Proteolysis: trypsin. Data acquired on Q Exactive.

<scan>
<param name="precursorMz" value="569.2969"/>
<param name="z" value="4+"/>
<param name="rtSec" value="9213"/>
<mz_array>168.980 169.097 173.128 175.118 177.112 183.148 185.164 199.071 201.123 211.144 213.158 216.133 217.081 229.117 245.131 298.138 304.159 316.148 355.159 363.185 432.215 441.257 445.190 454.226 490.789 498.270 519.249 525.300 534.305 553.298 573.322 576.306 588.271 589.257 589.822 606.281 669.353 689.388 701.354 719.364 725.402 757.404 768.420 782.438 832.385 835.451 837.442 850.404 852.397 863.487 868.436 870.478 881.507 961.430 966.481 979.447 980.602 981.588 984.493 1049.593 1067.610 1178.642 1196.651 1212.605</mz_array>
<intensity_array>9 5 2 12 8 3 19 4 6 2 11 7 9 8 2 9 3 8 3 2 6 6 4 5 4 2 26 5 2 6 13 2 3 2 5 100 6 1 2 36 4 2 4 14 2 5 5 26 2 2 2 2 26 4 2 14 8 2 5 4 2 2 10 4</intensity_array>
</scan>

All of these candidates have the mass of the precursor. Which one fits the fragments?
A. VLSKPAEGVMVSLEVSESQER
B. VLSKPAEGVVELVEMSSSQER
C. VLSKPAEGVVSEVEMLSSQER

Choose C, VLSKPAEGVVSEVEMLSSQER. For the b and y ions, the match counts are 8 for A, 10 for B and 16 for C.

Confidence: almost certain
Matched peaks: 169.10 [internal PA], 173.13 [internal LS-CO], 175.12 [y1], 185.16 [a2], 199.07 [internal SE-H2O], 201.12 [internal LS], 213.16 [b2], 216.13 [internal SK], 217.08 [internal SE], 229.12 [internal EV], 245.13 [internal ML], 298.14 [internal PAE], 304.16 [y2], 316.15 [internal VSE], 355.16 [internal PAEG], 432.22 [y3], 441.26 [b9^2], 445.19 [internal SEVE], 454.23 [internal PAEGV], 490.79 [b10^2], 519.25 [y4], 525.30 [b11-H2O^2], 534.31 [b11^2], 553.30 [internal PAEGVV], 588.27 [y5-H2O], 589.26 [y5-NH3], 589.82 [b12-H2O^2], 606.28 [y5], 701.35 [y6-H2O], 719.36 [y6], 782.44 [b8], 832.39 [y7-H2O], 850.40 [y7], 863.49 [b9-H2O], 881.51 [b9], 961.43 [y8-H2O], 979.45 [y8], 1049.59 [b11-H2O], 1067.61 [b11], 1178.64 [b12-H2O], 1196.65 [b12]